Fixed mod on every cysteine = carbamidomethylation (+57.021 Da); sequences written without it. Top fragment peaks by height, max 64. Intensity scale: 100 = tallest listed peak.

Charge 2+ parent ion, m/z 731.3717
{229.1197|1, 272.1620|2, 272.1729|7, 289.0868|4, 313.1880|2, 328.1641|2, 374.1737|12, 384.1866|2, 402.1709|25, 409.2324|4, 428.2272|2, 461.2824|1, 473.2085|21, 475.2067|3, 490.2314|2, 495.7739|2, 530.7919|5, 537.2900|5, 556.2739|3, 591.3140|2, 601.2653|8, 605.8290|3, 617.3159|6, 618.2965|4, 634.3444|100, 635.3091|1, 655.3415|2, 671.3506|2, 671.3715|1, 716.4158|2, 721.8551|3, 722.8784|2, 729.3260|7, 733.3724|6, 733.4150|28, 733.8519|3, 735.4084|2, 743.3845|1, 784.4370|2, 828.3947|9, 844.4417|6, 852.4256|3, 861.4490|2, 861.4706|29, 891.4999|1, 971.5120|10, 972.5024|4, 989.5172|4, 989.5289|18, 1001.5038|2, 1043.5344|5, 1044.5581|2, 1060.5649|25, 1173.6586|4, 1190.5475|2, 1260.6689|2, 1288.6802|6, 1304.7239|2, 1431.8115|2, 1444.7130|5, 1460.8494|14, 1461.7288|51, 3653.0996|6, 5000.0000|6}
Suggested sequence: [+42.0106]-MDIAQQVPQHPR (0.99)
Theoretical neutral mass: 1460.7194 Da
Precursor mass error: +6.4 ppm
Share of listed intensity explained: 78%
Backbone bonds with an ion: 10 of 11
Measured neutral mass: 1460.729 Da
Order not fixed by the main ion series: P11-R12
Annotation:
229.1197: int DI
272.1729: y2
289.0868: b2
313.1880: int IAQ
328.1641: int AQQ
374.1737: a3
402.1709: b3
409.2324: y3
473.2085: b4
530.7919: y9++
537.2900: y4
601.2653: b5
617.3159: y5-NH3
634.3444: y5
635.3091: b11-H2O++
729.3260: b6
733.4150: y6
828.3947: b7
844.4417: y7-NH3
861.4706: y7
972.5024: y8-NH3
989.5289: y8
1043.5344: y9-NH3
1060.5649: y9
1173.6586: y10
1288.6802: y11
1461.7288: prec

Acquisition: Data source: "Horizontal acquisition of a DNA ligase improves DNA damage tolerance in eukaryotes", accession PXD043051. This one is from Adineta vaga. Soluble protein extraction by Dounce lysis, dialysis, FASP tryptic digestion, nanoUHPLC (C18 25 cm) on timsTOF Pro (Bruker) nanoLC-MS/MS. Sample details: material: whole animal soluble protein extract. The protease here was trypsin. Instrument used: timsTOF Pro.